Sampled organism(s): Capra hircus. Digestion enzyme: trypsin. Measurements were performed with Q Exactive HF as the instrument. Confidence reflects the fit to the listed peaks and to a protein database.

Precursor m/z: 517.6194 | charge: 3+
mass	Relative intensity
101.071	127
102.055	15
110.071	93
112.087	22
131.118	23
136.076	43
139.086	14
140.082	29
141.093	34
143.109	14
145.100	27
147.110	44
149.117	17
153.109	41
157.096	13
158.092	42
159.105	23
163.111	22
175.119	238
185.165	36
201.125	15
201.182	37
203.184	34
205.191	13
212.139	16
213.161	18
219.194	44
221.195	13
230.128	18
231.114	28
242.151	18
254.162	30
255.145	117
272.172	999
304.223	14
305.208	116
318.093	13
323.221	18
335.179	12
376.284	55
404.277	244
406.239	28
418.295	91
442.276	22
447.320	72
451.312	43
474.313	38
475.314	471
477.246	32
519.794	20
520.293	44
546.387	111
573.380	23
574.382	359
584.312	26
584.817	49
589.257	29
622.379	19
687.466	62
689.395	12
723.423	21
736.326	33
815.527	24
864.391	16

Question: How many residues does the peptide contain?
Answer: Peptide length = 11 residues.

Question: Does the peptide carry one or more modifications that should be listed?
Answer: Yes; an iTRAQ 8-plex tag on the N-terminus.

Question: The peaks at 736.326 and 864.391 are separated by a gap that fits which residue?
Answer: The residue mass of glutamine (Q) is 128.059, which matches the gap of 128.065.

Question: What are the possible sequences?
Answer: (itraq8)-VAVIQFSDDPR - 99%

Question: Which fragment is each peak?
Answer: 272.172 [y2], 475.314 [b2], 574.382 [b3], 404.277 [b1], 175.119 [y1], 101.071 [immonium Q], 255.145 [y2-NH3], 546.387 [a3], 447.320 [a2], 687.466 [b4], 376.284 [a1], 158.092 [y1-NH3], 185.165 [internal-VI-CO], 736.326 [y6], 254.162 [y2-H2O], 589.257 [y5], 815.527 [b5], 112.087 [immonium R-NH3], 213.161 [internal-VI], 242.151 [internal-IQ], 864.391 [y7], 318.093 [internal-SDD]